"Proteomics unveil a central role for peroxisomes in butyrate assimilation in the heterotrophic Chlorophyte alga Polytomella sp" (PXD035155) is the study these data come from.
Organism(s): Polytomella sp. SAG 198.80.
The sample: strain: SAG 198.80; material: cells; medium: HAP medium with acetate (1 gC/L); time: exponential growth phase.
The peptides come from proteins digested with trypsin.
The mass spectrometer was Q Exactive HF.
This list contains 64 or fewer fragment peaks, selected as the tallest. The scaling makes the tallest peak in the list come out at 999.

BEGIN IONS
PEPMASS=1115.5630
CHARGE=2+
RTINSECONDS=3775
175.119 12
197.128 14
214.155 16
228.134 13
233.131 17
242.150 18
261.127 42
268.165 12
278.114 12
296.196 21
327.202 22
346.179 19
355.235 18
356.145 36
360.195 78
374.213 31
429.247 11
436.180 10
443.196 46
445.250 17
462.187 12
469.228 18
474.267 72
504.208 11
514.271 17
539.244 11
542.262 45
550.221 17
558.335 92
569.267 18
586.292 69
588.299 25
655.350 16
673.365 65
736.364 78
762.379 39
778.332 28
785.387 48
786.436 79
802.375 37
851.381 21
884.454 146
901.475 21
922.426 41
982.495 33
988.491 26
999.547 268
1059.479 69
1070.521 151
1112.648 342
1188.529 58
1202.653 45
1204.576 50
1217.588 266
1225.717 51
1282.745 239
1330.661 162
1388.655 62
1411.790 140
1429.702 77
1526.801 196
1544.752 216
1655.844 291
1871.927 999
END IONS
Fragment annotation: y1 at 175.119, internal-INV at 327.202, y3 at 346.179, y4 at 445.250, b5 at 462.187, y5 at 558.335, y6-18 at 655.350, y6 at 673.365, y7 at 786.436, y9 at 999.547, y10 at 1112.648, y11 at 1225.717, y12 at 1282.745, y13 at 1411.790, y14 at 1526.801, y15 at 1655.844
Ranked matches:
#1 GSTESIEDEGIINVLDLVNGR | 99%
Modifications: none; Theoretical neutral mass: 2229.1125 Da; Error: -0.5 ppm; Cleavages seen: 14 of 20; Observed mass: 2229.111 Da; Residues whose order the peaks leave open: G1-S5, N13-V14, N19-G20